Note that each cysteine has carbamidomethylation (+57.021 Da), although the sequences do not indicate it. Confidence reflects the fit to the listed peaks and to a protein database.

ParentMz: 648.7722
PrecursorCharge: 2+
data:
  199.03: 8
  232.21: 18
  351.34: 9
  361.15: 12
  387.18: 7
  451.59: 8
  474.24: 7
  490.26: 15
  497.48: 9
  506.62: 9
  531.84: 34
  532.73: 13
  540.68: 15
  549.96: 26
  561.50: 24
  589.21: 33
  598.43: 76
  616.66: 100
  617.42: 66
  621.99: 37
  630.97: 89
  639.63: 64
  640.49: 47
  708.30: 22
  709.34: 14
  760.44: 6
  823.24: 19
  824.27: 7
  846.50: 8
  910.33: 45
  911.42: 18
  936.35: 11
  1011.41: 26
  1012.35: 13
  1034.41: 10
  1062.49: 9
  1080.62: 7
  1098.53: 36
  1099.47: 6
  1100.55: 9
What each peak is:
m/z 232.21: y2
m/z 361.15: y3
m/z 490.26: y4
m/z 708.30: y6
m/z 823.24: y7
m/z 910.33: y8
m/z 1011.41: y9
m/z 1098.53: y10
m/z 549.96: y10 2+
m/z 598.43: y11 2+
m/z 199.03: b2
m/z 387.18: b4
m/z 474.24: b5
m/z 589.21: b6
m/z 936.35: b9
m/z 1080.62: y10-H2O
m/z 540.68: y10-H2O 2+
m/z 639.63: precursor-H2O 2+
m/z 824.27: y7 13C
m/z 911.42: y8 13C
m/z 1012.35: y9 13C
m/z 1099.47: y10 13C
Best hit: TPSTSDM[+15.9949]AEEGR (prob. 99%)
Molecular formula: C49H81N15O24S; Precursor mass error: -0.1 ppm; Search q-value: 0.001; Protein: Nck-associated protein 5-like (NCKAP5L, Q9HCH0); Residues: 1293-1304; Organism: Homo sapiens; Precursor neutral mass: 1295.530 Da

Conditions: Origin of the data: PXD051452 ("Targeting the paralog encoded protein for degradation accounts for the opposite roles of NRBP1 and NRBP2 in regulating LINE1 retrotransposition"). Biological source: Homo sapiens. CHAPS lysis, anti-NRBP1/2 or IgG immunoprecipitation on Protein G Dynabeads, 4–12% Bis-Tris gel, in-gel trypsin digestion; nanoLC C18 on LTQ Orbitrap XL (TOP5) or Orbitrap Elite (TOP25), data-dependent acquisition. Recorded for this sample: strain: MCF-7; material: cells; extract: immunoprecipitate, in-gel trypsin digest. The proteins had been digested by trypsin. Low-resolution MS/MS; allow 0.5 m/z on fragment masses.